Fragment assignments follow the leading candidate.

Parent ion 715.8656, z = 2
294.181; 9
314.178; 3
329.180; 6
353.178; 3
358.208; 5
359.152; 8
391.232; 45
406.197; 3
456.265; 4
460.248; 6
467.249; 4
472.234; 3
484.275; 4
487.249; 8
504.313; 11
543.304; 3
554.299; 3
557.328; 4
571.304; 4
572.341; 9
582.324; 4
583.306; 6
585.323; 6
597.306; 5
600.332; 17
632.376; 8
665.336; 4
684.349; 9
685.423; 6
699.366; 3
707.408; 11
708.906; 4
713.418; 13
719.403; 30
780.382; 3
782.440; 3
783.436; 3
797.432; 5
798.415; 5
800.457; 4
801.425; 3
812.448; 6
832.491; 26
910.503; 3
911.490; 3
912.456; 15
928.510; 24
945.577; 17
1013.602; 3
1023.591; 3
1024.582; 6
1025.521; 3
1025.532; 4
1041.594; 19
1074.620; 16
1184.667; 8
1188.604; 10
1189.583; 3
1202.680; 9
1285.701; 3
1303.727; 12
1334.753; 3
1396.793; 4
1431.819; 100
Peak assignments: 460.25 is y4, 597.31 is y5 +H, 684.35 is y6 +S, 797.43 is y7 +L, 912.46 is y8 +D, 1025.53 is y9 +L, 1188.60 is y10 +Y, 406.20 is b3 +IEY
Match: IEYLDLSHN[+0.9840]GLR
Posterior probability: 80%
Precursor neutral mass: 1429.717 Da

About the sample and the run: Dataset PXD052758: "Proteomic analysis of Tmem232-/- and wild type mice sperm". The origin of the sample is Mus musculus. Sample conditions: material: sperm from caudal epididymis; time: 8 weeks old; multiplexed genotypes: Tmem232 knockout and wild type. Protease: trypsin. Recorded on timsTOF Pro. The peak lists were processed by MaxQuant, which moves fragments of known charge to their 1+ m/z.